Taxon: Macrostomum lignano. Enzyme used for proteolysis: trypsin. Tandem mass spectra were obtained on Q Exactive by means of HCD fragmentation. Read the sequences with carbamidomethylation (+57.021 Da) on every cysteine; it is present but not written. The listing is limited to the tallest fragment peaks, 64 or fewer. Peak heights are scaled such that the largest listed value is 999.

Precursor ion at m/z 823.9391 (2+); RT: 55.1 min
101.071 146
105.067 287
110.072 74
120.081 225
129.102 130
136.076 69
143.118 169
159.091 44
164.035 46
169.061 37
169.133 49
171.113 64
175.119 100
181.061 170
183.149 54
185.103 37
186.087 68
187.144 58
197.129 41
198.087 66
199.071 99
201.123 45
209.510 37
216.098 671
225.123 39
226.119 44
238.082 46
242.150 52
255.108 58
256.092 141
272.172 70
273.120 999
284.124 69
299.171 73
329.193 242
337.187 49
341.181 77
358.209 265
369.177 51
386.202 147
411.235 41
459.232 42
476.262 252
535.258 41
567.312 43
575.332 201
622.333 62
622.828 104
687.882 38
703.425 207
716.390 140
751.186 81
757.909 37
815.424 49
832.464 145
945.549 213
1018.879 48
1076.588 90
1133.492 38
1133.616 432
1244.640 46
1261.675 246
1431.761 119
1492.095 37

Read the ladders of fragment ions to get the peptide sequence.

From precursor m/z 823.9391 and charge 2+, the neutral mass comes to 1645.864 Da.

y series | from C-terminus | start H2O + H+ (19.018):
y1 175.119: +156.101 = R
y2 272.172: +97.053 = P
y3 329.193: +57.021 = G
y4 476.262: +147.069 = F
y5 575.332: +99.070 = V
y6 703.425: +128.093 = K
y7 832.464: +129.039 = E
y8 945.549: +113.085 = L/I
y9 1076.588: +131.039 = M
y10 1133.616: +57.028 = G
y11 1261.675: +128.059 = Q
y13 1431.761: +170.086 = perhaps A + V, or G + L/I (order unknown)
The whole peptide (MH+) lies 215.11 above the last y ion, matching perhaps K + S, or N + T, or Q + S (order unknown)

The b-ion series, read from the N-terminus, with a start of 1.007 (one proton):
b2 216.098: +215.091 = perhaps N + T, or Q + S (order unknown)
b3 273.120: +57.022 = G
b4 386.202: +113.082 = L/I

Together the steps give [215.091]GLQGMLEKVFGPR, with each open stretch written as its mass. I and L are not distinguished.

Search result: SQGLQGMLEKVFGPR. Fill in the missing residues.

215.091 = SQ (calculated 215.091)
Its calculated mass is 1645.861 Da, and the precursor gives 1645.864.

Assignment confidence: 0.99
Fragment ions: 273.120 -> b3, 216.098 -> b2, 1133.616 -> y10, 358.209 -> a4, 476.262 -> y4, 1261.675 -> y11, 329.193 -> y3, 120.081 -> imm(F), 945.549 -> y8, 703.425 -> y6, 575.332 -> y5, 143.118 -> int. GL-CO, 386.202 -> b4, 101.071 -> imm(Q), 832.464 -> y7, 256.092 -> b3-NH3, 716.390 -> y13++, 1431.761 -> y13, 622.828 -> y11-NH3++, 175.119 -> y1, 199.071 -> b2-NH3, 1076.588 -> y9, 299.171 -> int. QGL, 272.172 -> y2, 186.087 -> int. QG, 198.087 -> b2-H2O, 171.113 -> int. GL, 622.333 -> y11-H2O++, 255.108 -> b3-H2O, 242.150 -> int. LQ, 369.177 -> b4-NH3, 1244.640 -> y11-NH3, 567.312 -> y10++, 459.232 -> y4-NH3, 687.882 -> y12++